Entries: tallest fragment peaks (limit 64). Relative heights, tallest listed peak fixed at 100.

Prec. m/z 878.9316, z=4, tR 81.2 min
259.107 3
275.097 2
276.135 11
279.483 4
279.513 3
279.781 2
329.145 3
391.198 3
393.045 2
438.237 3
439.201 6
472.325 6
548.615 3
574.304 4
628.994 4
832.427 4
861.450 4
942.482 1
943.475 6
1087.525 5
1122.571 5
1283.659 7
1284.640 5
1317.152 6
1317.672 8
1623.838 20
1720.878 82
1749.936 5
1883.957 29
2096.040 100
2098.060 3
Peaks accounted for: b2-NH3 at 259.107; b2 at 276.135; internal VDN at 329.145; internal QYV at 391.198; internal PPKD at 438.237; b3 at 439.201; y4 at 472.325; y14+++ at 574.304; y15++ at 942.482; y10 at 1283.659; y21++ at 1317.152; y13 at 1623.838; y15 at 1883.957; y17 at 2096.040
Assignment: FQYVDNIINYFPDYPPKDYEEFKDAIIR
Estimated confidence: 90%
PTMs: none
Error: -0.1 ppm
Explained intensity: 58%
Bonds covered: 9 of 27
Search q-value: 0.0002
Taxon: Candida albicans
Measured neutral mass: 3511.697 Da

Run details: Species sampled: Candida albicans. Glass-bead lysis, then 12% SDS-PAGE with 8 gel fractions per lane and in-gel tryptic digestion. C18 nanoLC with a 92 min gradient on a Q Exactive, DDA top-10 HCD. Reinjections used exclusion lists of the most abundant peptides. Recorded for this sample: strain: T0; genotype: wild type; material: cells; medium: YPD; time: exponential phase (OD 1.0-1.5). The digesting enzyme was trypsin. Data were collected on Q Exactive.